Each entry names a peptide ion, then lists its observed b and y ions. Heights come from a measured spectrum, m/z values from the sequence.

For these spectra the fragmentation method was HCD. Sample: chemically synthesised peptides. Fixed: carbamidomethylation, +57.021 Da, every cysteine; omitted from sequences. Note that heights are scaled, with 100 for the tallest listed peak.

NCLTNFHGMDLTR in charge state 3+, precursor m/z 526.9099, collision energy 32
175.119=20(y1)  276.167=6(y2)  388.165=1(b3)  389.251=24(y3)  415.203=57(y7++)
472.706=1(b8++)  488.737=20(y8++)  504.278=8(y4)  545.759=42(y9++)  596.282=100(y10++)
603.255=1(b5)  635.318=18(y5)  652.824=69(y11++)  692.340=89(y6)  702.805=1(b12++)
732.840=10(y12++)  750.324=1(b6)  829.398=47(y7)  976.467=18(y8)  1090.510=8(y9)
1191.557=3(y10)

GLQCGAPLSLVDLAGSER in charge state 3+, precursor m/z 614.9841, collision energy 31
171.113=27(b2)  175.119=39(y1)  299.171=19(b3)  304.162=4(y2)  316.672=8(y6++)
391.194=7(y3)  448.215=90(y4)  459.202=4(b4)  519.252=69(y5)  580.320=19(y11++)
587.261=42(b6)  628.846=9(y12++)  632.336=63(y6)  684.313=1(b7)  747.363=100(y7)
797.397=14(b8)  846.432=48(y8)  884.429=23(b9)  959.516=6(y9)  997.514=26(b10)
1046.548=11(y10)  1211.609=4(b12)

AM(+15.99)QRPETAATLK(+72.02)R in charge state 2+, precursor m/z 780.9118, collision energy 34
175.119=86(y1)  375.235=6(y2)  503.239=10(b4)  607.846=9(y10++)  671.875=15(y11++)
731.441=9(y6)  832.489=18(y7)  1058.584=100(y9)  1186.589=9(b11)  1386.705=16(b12)